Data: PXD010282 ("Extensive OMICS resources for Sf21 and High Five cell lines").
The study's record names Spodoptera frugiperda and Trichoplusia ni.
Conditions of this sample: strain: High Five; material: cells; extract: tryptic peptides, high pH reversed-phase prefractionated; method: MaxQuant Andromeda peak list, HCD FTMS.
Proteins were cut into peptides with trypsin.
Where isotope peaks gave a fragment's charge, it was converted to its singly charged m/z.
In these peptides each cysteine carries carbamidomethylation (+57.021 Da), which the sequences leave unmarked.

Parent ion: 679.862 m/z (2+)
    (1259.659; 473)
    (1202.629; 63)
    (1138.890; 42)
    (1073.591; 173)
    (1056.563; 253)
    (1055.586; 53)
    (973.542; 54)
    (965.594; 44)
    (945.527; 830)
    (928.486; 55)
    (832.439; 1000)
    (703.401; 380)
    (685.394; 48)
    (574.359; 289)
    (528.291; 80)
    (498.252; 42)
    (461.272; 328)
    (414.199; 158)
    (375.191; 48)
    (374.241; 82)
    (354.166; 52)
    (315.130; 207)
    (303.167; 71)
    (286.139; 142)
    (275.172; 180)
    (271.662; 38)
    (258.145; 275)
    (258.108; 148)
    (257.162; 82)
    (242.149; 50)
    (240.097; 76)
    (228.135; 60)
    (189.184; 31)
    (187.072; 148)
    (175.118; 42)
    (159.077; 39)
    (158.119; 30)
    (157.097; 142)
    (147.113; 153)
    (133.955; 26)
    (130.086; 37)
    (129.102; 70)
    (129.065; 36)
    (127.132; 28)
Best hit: VGEQLEELSVQK (0.99)
Modified residues: none
Molecular formula: C58H99N15O22
Matched intensity: 90%
Backbone bonds with an ion: 11 of 11
Precursor neutral mass: 1357.709 Da
Order not fixed by the main ion series: none
Labelled peaks:
    (1259.659; 473) y(11)+
    (1202.629; 63) y(10)+
    (1138.890; 42) n/a
    (1073.591; 173) y(9)+
    (1056.563; 253) y(9)-NH3+
    (1055.586; 53) y(9)-H2O+
    (973.542; 54) n/a
    (965.594; 44) n/a
    (945.527; 830) y(8)+
    (928.486; 55) n/a
    (832.439; 1000) y(7)+
    (703.401; 380) y(6)+
    (685.394; 48) y(6)-H2O+
    (574.359; 289) y(5)+
    (528.291; 80) y(9)-H2O++
    (498.252; 42) n/a
    (461.272; 328) y(4)+
    (414.199; 158) b(4)+
    (375.191; 48) n/a
    (374.241; 82) y(3)+
    (354.166; 52) n/a
    (315.130; 207) GEQ internal
    (303.167; 71) n/a
    (286.139; 142) b(3)+
    (275.172; 180) y(2)+
    (271.662; 38) n/a
    (258.145; 275) a(3)+
    (258.108; 148) EQ internal
    (257.162; 82) y(2)-H2O+
    (242.149; 50) QL internal
    (240.097; 76) EQ-H2O internal
    (228.135; 60) VQ internal
    (189.184; 31) n/a
    (187.072; 148) GE internal
    (175.118; 42) n/a
    (159.077; 39) GE-CO internal
    (158.119; 30) n/a
    (157.097; 142) b(2)+
    (147.113; 153) y(1)+
    (133.955; 26) n/a
    (130.086; 37) y(1)-NH3+
    (129.102; 70) a(2)+
    (129.065; 36) n/a
    (127.132; 28) n/a